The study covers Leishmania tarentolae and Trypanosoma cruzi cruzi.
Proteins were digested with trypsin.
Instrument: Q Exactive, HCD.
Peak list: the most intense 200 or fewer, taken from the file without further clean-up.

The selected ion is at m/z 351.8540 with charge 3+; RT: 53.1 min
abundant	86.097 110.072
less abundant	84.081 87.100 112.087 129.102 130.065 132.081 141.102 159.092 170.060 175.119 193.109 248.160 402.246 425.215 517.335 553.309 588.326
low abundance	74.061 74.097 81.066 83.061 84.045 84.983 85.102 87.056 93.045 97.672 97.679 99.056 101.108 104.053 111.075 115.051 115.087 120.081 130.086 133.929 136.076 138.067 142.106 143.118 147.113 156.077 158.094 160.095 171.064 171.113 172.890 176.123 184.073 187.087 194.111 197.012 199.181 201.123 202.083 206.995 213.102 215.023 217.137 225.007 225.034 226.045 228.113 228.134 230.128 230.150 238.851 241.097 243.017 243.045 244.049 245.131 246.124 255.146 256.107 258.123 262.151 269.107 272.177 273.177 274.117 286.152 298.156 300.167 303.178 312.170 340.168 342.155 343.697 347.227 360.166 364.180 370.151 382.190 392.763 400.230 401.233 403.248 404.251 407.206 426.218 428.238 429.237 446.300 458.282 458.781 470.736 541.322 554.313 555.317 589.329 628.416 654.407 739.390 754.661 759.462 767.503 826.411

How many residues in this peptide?
Residues: 9.

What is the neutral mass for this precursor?
Taking the proton mass 1.00728 off the m/z and then multiplying by 3 gives 1052.540 Da.

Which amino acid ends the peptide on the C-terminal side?
Arginine, R.

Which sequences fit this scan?
IGGSWKYSR
Certainty: very strong, 99%
Other contenders: none in contention

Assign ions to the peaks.
175.119 y1, 262.151 y2, 425.215 y3, 553.309 y4, 739.390 y5, 470.736 y8^2, 171.113 b2, 228.134 b3, 158.094 y1-NH3, 407.206 y3-H2O, 143.118 a2, 184.073 internal GGS-H2O, 202.083 internal GGS, 84.081 imm(K-NH3), 86.097 imm(L/I), 101.108 imm(K), 112.087 imm(R-NH3), 136.076 imm(Y), 159.092 imm(W), 87.100 imm(L/I) isotope, 160.095 imm(W) isotope, 176.123 y1 isotope, 426.218 y3 isotope, 554.313 y4 isotope, 555.317 y4 2nd isotope

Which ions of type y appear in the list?
y1, y2, y3, y4, y5 and y8.

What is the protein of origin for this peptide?
Large ribosomal subunit protein uL15/eL18 domain-containing protein (LtaPh_1600200, A0A640KE63, Leishmania tarentolae), residues 170 to 178; number of other genes with the same peptide: 4.